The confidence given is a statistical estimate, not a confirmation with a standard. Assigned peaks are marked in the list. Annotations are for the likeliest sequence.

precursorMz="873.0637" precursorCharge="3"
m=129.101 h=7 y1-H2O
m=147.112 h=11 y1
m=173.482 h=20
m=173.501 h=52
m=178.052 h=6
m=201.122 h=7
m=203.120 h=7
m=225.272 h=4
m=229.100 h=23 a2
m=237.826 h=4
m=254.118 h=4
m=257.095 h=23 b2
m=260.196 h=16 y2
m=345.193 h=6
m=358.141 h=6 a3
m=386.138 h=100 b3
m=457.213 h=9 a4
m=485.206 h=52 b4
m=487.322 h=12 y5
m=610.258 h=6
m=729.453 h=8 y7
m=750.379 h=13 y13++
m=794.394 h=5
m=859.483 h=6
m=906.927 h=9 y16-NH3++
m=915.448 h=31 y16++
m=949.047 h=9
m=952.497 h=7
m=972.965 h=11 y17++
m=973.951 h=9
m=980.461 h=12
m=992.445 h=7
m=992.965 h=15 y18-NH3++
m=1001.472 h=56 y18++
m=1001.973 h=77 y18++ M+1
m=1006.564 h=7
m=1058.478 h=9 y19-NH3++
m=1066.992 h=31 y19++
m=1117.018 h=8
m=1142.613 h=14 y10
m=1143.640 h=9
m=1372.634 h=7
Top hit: C[Pyro-carbamidomethyl]IEVMGDGC[Carbamidomethyl]LNNEHFEELGGILK, probability 0.75

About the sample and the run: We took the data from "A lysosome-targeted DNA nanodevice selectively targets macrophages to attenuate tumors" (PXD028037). The material is from Mus musculus. The proteins underwent trypsin digestion. Tandem mass spectra were obtained on Orbitrap Fusion Lumos by means of HCD fragmentation.